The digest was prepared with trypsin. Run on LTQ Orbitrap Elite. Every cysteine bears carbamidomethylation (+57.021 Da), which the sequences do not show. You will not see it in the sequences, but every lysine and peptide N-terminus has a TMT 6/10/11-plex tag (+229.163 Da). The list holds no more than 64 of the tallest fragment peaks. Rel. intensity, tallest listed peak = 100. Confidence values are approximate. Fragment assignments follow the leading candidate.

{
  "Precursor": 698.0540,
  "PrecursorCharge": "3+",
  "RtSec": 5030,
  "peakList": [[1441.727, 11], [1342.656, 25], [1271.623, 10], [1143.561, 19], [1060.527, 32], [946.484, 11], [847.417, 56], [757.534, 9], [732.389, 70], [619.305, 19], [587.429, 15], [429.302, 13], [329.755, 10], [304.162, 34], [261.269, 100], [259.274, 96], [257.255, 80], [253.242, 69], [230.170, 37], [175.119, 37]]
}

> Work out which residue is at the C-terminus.
Arginine, R.

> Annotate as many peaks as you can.
175.119: y1 +R | 304.162: y2 +E | 619.305: y5 +SVE | 732.389: y6 +L | 847.417: y7 +D | 946.484: y8 +V | 1060.527: y9 +N | 587.429: b1 +K | 757.534: b3 +VA | 1143.561: y10-CH4SO | 1271.623: y11-CH4SO | 1342.656: y12-CH4SO | 1441.727: y13-CH4SO | 230.170: cleaved tag

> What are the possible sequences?
1. KVAQM[Oxidation]NVDLSVEER [99%]

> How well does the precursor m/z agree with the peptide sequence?
We calculate m/z 698.0539, so the error is +0.1 ppm.

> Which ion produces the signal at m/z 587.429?
The peak at m/z 587.429 is assigned to b1, which represents the first residue (K), charge 1+.